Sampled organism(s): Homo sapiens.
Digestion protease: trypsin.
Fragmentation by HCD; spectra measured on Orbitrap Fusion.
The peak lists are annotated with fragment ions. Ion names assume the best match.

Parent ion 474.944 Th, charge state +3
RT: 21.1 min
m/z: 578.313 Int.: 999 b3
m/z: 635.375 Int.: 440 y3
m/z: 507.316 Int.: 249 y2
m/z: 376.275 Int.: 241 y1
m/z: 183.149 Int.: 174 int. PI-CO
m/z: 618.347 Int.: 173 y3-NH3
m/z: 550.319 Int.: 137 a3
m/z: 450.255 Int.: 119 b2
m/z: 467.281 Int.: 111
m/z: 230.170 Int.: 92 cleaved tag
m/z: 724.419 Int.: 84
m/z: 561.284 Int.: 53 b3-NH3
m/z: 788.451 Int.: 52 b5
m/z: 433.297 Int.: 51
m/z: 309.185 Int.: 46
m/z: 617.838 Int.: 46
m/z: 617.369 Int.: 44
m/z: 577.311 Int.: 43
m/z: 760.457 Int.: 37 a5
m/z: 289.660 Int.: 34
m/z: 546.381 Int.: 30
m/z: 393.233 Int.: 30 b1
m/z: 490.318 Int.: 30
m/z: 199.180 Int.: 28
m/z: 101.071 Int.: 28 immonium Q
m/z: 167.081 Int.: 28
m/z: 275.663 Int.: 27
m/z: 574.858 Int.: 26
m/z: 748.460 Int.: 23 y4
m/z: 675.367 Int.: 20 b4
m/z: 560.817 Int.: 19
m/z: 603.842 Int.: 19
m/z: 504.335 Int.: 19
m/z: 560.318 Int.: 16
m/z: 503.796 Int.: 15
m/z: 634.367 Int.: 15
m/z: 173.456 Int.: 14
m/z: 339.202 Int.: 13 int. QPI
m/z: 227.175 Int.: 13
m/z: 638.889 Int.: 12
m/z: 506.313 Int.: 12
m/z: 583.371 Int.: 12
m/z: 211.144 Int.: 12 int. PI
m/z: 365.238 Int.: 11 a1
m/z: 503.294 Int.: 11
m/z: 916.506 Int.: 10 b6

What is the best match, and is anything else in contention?
(tmt)-YGQPIQMK(tmt) (99%)

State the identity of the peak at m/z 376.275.
m/z 376.275 represents y1, namely the last residue (K), charge 1+.